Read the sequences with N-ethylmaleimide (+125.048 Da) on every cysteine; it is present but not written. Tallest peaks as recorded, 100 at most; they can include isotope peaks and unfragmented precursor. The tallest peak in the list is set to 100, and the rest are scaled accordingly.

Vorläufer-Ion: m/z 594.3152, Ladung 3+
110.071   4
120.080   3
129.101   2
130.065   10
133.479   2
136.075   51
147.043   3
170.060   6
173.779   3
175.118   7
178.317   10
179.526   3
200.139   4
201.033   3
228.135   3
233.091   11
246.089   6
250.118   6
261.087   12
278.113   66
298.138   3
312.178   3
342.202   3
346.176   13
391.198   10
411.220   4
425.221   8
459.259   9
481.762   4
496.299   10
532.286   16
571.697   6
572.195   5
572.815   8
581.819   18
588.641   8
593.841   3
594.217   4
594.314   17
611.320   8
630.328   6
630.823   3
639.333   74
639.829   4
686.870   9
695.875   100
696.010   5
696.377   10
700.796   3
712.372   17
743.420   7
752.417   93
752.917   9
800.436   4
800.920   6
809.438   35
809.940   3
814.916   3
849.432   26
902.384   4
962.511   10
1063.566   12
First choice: YNILDVTLHTDAIHR
Reliability: 0.99
Elemental formula: C79H125N23O24
Monoisotopic mass: 1779.9268 Da
Error: -1.7 ppm
Matched intensity: 83%
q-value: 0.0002
Neutral mass: 1779.924 Da
Residues whose order the peaks leave open: A12-I13
Ion assignments:
  110.071 imm. H
  136.075 imm. Y
  175.118 y1
  200.139 int. NI-CO
  228.135 int. NI
  250.118 a2
  261.087 b2-NH3
  278.113 b2
  312.178 y2
  342.202 int. ILD
  391.198 b3
  425.221 y7^2
  481.762 y8^2
  496.299 y4
  532.286 y9^2
  572.815 y10-H2O^2
  581.819 y10^2
  588.641 parent-NH3^3
  594.314 parent^3
  611.320 y5
  630.328 y11-H2O^2
  639.333 y11^2
  639.829 y11^2 isotope
  686.870 y12-H2O^2
  695.875 y12^2
  696.377 y12^2 isotope
  712.372 y6
  752.417 y13^2
  752.917 y13^2 isotope
  800.436 y14-H2O^2
  800.920 y14-NH3^2
  809.438 y14^2
  809.940 y14^2 isotope
  849.432 y7
  962.511 y8
  1063.566 y9

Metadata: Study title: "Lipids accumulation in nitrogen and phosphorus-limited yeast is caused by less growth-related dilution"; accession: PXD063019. The study's record names Yarrowia lipolytica and Rhodotorula toruloides. Recorded for this sample: strain: IFO0880; material: cells; method: label-free data-dependent acquisition, Orbitrap Fusion Lumos. Digestion enzyme: trypsin. Method used for fragmentation: HCD.